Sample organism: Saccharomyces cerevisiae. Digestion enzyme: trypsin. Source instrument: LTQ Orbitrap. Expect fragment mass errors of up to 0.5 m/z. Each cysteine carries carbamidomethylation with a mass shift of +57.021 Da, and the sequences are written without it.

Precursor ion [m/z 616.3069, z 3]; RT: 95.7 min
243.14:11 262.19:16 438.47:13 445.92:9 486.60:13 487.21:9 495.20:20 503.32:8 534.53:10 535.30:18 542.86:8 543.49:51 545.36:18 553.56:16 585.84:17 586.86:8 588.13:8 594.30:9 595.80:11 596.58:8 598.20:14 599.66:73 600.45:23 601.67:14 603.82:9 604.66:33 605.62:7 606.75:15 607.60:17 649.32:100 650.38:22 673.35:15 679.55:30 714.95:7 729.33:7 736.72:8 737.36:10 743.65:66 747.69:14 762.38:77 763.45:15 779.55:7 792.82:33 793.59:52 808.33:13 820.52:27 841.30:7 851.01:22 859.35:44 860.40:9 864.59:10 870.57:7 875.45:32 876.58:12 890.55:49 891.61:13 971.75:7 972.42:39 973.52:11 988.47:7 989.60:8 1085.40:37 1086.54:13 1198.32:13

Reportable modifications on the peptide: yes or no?
None to report.

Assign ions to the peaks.
y2 +DK = 262.19 | y4 +CI = 535.30 | y5 +N = 649.32 | y6 +L = 762.38 | y7 +L = 875.45 | y7++ = 438.47 | y8 +I = 988.47 | y8++ = 495.20 | y10++ +GE = 588.13 | y14++ = 743.65 | y15++ +E = 808.33 | b5 = 545.36 | b7 +GA = 673.35 | b9 +GE = 859.35 | b10 +I = 972.42 | b10++ = 487.21 | b11 +L = 1085.40 | b11++ = 543.49 | b12++ +L = 599.66 | b14++ +NC = 736.72 | b15++ +I = 793.59 | b16++ +D = 851.01 | b9-H2O = 841.30 | y5 M+1 = 650.38 | y6 M+1 = 763.45 | b9 M+1 = 860.40 | y7 M+1 = 876.58 | b10 M+1 = 973.52 | b11 M+1 = 1086.54

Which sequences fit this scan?
ACEALGAGEILLNCIDK (0.99)

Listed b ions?
b5, b7, b9, b10, b11, b12, b14, b15 and b16.

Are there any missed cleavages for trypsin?
Missed sites: 0.

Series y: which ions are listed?
y2, y4, y5, y6, y7, y8, y10, y14 and y15.